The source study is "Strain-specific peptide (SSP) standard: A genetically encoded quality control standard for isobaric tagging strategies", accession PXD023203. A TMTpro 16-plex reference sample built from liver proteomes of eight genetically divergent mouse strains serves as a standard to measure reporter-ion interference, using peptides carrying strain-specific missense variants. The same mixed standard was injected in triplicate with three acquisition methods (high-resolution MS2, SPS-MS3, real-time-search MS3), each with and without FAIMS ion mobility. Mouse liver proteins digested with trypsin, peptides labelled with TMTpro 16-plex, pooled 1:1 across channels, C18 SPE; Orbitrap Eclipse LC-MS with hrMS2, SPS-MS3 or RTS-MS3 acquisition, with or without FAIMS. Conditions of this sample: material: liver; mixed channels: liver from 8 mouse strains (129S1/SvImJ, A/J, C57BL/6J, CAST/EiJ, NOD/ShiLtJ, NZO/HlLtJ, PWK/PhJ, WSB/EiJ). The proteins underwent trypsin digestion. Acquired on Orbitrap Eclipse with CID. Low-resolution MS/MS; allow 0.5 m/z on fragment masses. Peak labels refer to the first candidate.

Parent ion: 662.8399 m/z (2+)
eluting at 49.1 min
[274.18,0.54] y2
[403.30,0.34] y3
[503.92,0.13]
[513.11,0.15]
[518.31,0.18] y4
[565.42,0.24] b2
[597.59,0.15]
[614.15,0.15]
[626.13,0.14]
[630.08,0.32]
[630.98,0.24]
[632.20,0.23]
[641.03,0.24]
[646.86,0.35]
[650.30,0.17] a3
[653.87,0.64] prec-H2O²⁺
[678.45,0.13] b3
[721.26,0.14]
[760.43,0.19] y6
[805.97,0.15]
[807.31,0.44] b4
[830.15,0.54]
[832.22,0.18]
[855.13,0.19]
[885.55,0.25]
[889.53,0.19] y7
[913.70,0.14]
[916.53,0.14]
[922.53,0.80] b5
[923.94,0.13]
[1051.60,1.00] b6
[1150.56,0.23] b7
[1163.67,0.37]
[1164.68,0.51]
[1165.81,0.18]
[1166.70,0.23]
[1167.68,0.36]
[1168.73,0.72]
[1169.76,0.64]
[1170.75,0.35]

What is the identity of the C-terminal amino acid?
Arginine [R].

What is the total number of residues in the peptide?
8 amino acid residues.

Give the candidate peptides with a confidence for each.
[+304.2071]-MELEDEVR 99%

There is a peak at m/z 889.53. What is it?
mz=889.53; ion=y7; description=the last 7 residues (ELEDEVR), charge 1+

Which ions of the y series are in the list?
y2, y3, y4, y6 and y7.

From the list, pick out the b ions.
b2, b3, b4, b5, b6 and b7.

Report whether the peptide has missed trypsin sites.
No, none.